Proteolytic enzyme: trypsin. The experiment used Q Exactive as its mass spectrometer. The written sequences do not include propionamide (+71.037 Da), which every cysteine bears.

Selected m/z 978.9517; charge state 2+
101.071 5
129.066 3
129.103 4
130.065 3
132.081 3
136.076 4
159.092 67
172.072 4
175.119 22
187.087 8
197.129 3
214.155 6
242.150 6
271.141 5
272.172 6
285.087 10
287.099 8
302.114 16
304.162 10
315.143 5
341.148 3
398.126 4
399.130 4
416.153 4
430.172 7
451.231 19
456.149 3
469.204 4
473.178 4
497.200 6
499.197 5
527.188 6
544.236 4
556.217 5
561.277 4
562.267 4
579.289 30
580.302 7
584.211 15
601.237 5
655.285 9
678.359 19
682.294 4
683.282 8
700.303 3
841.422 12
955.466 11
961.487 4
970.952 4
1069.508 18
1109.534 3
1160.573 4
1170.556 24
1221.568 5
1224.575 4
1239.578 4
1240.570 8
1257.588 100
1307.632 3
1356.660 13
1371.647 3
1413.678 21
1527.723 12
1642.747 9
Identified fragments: 101.07 (a2) | 129.07 (b2) | 136.08 (imm Y) | 159.09 (imm W) | 172.07 (int. NG) | 175.12 (y1) | 271.14 (int. NGV) | 287.10 (int. DNG) | 302.11 (int. WD) | 304.16 (y2) | 315.14 (b3) | 430.17 (b4) | 451.23 (y3) | 473.18 (int. WDNG) | 527.19 (b5-NH3) | 561.28 (y4-H2O) | 562.27 (y4-NH3) | 579.29 (y4) | 584.21 (b6-NH3) | 601.24 (b6) | 678.36 (y5) | 682.29 (b7-H2O) | 683.28 (b7-NH3) | 700.30 (b7) | 841.42 (y6) | 955.47 (y7) | 1069.51 (y8) | 1170.56 (y9) | 1239.58 (y10-H2O) | 1240.57 (y10-NH3) | 1257.59 (y10) | 1356.66 (y11) | 1413.68 (y12) | 1527.72 (y13) | 1642.75 (y14)
Assignment: GAWDNGVSTNNYVQFER, very high, 99%
Chemical formula: C85H121N25O29
Mass error: +6.5 ppm
Matched intensity: 79%
Bonds covered: 15 of 16
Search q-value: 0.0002
Order not fixed by the main ion series: G1-A2